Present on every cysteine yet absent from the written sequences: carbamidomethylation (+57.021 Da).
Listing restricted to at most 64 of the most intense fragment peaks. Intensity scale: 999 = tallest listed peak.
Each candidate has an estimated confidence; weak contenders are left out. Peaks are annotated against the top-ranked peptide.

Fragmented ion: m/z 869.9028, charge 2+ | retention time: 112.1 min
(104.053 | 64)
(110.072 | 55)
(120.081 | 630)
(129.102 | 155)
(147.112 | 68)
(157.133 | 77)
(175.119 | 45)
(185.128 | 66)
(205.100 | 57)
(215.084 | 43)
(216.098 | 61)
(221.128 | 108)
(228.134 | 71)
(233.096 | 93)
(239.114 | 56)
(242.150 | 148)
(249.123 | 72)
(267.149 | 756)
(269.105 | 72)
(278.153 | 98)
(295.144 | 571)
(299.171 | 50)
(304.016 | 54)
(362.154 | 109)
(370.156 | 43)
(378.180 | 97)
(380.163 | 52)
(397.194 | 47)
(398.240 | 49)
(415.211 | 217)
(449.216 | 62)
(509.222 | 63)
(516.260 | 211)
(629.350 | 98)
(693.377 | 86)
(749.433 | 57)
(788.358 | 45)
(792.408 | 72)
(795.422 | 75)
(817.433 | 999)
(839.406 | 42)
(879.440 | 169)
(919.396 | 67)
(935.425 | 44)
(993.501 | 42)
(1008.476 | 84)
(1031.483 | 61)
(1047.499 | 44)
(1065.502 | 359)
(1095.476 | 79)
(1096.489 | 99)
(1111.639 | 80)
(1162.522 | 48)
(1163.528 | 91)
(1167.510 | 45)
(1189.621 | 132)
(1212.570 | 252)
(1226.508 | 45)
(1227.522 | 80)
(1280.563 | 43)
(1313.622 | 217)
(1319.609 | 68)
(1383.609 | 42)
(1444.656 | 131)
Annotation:
y1 147.112
y2 278.153
y3 415.211
y4 516.260
y5 629.350
y6 792.408
y7 879.440
y8 1008.476
y9 1065.502
y10 1212.570
y11 1313.622
y12 1444.656
b2 295.144
y1-H2O 129.102
y9-H2O 1047.499
b4-H2O 509.222
a2 267.149
int(MT-CO) 205.100
int(MT-H2O) 215.084
int(TF-CO) 221.128
int(MT) 233.096
int(TH) 239.114
int(TF) 249.123
int(HM) 269.105
int(FMT-H2O) 362.154
int(THM) 370.156
int(FMT) 380.163
imm. M 104.053
imm. H 110.072
imm. F 120.081
Putative peptide: FFMTFGESYLTHMK, probability 99%
Mods: none | Elemental formula: C82H115N17O21S2 | Monoisotopic mass: 1737.7895 Da | Share of listed intensity explained: 61% | Bonds covered: 12 of 13 | Protein: Saccharopine dehydrogenase (LYS1, A0AAI8QG28) | Protein positions: 350-363 | Neutral mass: 1737.791 Da | Residues whose order the peaks leave open: none
Looks chimeric with: AIGLGVMGEAEM[+15.9949]LACAK [z=2] - b2 185.128, b3 242.150, y3 378.180, y4 449.216, y10 1095.476

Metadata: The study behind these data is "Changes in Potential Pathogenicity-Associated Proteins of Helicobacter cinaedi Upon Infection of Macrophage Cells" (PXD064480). The sample under study is from Helicobacter cinaedi CCUG 18818 = ATCC BAA-847. The sample: strain: ATCC BAA-847. Protease for the digest: trypsin. Spectra were acquired on Q Exactive HF.